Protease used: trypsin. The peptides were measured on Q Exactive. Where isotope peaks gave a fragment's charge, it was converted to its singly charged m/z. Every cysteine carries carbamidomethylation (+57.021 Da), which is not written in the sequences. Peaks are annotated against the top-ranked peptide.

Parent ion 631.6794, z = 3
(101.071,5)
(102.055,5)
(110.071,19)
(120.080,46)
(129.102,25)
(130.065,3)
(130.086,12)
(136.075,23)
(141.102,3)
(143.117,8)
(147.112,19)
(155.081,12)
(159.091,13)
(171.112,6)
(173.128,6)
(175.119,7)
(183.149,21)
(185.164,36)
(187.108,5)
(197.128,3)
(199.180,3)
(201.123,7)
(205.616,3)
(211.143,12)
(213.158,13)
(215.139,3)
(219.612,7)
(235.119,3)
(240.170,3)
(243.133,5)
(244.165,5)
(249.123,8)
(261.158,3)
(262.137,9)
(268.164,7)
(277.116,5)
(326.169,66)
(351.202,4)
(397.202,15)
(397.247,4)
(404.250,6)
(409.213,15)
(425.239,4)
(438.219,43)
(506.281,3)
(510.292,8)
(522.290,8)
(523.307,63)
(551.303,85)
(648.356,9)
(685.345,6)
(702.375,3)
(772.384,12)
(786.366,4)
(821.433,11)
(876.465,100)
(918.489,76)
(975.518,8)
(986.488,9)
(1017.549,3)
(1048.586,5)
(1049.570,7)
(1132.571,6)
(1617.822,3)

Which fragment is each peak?
- 876.465: b8
- 551.303: b5
- 918.489: y8
- 326.169: y5^2
- 523.307: a5
- 120.080: imm. F
- 438.219: b4
- 129.102: y1-H2O
- 183.149: IP-CO internal
- 147.112: y1
- 110.071: imm. H
- 211.143: IP internal
- 130.086: y1-NH3
- 155.081: PG internal
- 821.433: y7
- 262.137: y2
- 648.356: b6
- 143.117: GL-CO internal
- 510.292: PGLEI internal
- 522.290: y4
- 268.164: PGL internal
- 219.612: b4^2
- 171.112: GL internal
- 1132.571: y10
- 243.133: LE internal
- 102.055: imm. E
- 425.239: PLDV internal
- 215.139: LE-CO internal
- 1017.549: y9
- 197.128: VP internal
- 261.158: IF internal

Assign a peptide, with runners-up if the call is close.
RSGHIPLDVPGLEIFDK
Reliability: confident
Runners-up: none

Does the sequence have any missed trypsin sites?
Total missed: 1 (after R1).